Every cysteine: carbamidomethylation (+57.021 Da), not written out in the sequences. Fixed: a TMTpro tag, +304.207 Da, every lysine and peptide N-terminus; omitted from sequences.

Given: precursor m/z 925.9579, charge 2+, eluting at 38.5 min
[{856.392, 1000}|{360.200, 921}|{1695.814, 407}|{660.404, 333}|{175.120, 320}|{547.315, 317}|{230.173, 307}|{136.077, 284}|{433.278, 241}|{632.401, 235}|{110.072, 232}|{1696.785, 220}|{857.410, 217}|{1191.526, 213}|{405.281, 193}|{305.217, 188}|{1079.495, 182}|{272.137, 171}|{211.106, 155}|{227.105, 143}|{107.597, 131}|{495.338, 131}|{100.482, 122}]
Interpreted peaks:
| m/z | ion |
|---|---|
| 175.120 | y1 +R |
| 360.200 | y3 +AN |
| 856.392 | y7 |
| 1191.526 | y10 +YGD |
| 433.278 | b1 +Q |
| 547.315 | b2 +N |
| 660.404 | b3 +L |
| 272.137 | y2-NH3 |
| 405.281 | a1 |
| 632.401 | a3 |
| 136.077 | Imm-Y |
| 305.217 | tag ion |
Possible sequences: {"QNLYGDYAFDANR": "very high, 99%"}
Elemental formula: C76[13C]7H120N20[15N]2O26 | Calculated monoisotopic mass: 1849.8920 Da | Mass error: +5.0 ppm | Share of listed intensity explained: 66% | Cleavages seen: 6 of 12 | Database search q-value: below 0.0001 | Organism: Mus musculus

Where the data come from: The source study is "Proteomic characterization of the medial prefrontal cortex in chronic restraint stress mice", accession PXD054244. Sample species: Mus musculus. The sample: material: medial prefrontal cortex. Proteins were cut into peptides with trypsin. The experiment used Orbitrap Fusion Lumos as its mass spectrometer.